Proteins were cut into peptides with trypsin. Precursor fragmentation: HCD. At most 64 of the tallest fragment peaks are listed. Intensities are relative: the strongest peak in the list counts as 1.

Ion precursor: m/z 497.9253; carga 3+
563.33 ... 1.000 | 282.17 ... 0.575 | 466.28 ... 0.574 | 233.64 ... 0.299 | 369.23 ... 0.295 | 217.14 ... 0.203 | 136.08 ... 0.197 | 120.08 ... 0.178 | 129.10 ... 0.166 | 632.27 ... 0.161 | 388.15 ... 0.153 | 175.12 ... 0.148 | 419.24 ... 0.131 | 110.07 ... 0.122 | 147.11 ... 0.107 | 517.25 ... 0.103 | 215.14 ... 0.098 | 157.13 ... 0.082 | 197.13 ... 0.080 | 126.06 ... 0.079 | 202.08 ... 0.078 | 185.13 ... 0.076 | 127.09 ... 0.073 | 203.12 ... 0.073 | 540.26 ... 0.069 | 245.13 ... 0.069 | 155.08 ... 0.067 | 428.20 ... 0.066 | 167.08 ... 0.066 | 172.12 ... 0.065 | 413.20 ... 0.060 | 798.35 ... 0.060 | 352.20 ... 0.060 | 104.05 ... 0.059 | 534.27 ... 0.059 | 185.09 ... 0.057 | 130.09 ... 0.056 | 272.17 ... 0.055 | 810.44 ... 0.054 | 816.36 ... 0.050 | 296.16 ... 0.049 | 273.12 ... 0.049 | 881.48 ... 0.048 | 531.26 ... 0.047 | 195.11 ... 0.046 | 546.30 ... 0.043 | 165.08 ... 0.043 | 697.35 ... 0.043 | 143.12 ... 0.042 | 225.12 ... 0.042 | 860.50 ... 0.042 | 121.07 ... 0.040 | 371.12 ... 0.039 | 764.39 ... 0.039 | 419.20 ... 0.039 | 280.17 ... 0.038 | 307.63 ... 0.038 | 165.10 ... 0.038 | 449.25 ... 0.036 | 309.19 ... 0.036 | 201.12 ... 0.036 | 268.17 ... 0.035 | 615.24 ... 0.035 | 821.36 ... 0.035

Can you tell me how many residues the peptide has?
A total of 14 residues.

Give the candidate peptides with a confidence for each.
MISNADPSIPPPPR (99%)

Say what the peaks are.
104.05 immonium M | 167.08 PS-18 internal | 175.12 y1 | 185.09 PS internal | 195.11 PP internal | 201.12 IS internal | 202.08 SN internal | 217.14 a2 | 233.64 y4^2 | 245.13 b2 | 272.17 y2 | 273.12 SNA internal | 282.17 y5^2 | 352.20 y3-17 | 369.23 y3 | 388.15 SNAD internal | 428.20 b4-18 | 449.25 y4-17 | 466.28 y4 | 517.25 b5 | 546.30 y5-17 | 563.33 y5 | 615.24 b6-17 | 632.27 b6 | 798.35 b8-18 | 816.36 b8 | 860.50 y8